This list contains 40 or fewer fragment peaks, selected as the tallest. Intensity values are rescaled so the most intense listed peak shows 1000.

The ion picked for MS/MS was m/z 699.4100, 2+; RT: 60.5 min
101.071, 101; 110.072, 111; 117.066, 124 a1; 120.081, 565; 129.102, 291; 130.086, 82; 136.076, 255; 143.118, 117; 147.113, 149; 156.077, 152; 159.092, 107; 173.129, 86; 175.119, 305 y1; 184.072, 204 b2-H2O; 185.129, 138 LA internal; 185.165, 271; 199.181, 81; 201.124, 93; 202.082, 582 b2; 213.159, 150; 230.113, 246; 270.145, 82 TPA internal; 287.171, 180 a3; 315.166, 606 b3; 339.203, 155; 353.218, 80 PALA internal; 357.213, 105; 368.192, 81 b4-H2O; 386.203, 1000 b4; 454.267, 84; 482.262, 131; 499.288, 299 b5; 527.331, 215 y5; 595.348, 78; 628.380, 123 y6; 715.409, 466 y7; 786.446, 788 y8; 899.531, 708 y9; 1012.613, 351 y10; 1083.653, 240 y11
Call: (cam)-SGLALLASTPALAR, leaning, 65%
Observed mass: 1396.805 Da

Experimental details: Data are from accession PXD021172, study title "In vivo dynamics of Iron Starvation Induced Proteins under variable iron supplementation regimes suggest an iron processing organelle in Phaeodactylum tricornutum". The sample was obtained from Phaeodactylum tricornutum. Proteolysis was carried out with trypsin. Instrument = Q Exactive Plus.